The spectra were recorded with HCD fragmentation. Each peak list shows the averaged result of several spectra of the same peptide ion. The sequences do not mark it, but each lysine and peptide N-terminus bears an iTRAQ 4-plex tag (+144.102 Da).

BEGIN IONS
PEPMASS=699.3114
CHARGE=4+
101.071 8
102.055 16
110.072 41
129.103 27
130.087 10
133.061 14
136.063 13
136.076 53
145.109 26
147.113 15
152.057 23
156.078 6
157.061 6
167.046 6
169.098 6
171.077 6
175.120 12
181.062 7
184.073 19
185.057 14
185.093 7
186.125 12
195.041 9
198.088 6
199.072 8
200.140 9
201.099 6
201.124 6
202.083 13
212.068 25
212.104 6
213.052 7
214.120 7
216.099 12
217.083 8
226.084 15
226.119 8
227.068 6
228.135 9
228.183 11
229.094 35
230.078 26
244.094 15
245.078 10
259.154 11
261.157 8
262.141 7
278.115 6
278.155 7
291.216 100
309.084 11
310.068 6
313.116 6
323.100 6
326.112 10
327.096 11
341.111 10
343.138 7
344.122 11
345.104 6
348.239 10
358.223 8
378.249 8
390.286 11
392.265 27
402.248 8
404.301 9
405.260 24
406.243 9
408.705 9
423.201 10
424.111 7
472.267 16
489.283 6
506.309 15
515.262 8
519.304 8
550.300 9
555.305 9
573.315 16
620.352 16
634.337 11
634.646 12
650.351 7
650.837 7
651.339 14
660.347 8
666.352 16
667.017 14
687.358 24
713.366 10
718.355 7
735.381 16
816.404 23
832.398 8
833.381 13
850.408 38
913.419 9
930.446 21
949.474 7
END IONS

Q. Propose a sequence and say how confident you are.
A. VNNTNENVDEDNNDNVDDNNTK [99%]

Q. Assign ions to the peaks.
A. immonium E (102.055); tag ion (145.109); y1 (291.216); DNN internal (344.122); DDN internal (345.104); b2 (358.223); y2 (392.265); b3 (472.267); y3-NH3 (489.283); y3 (506.309); b4-H2O (555.305); b4 (573.315); y4 (620.352); b5 (687.358); y5-NH3 (718.355); y5 (735.381); b6 (816.404); y6-H2O (832.398); y6-NH3 (833.381); y6 (850.408); b7-NH3 (913.419); b7 (930.446); y7 (949.474)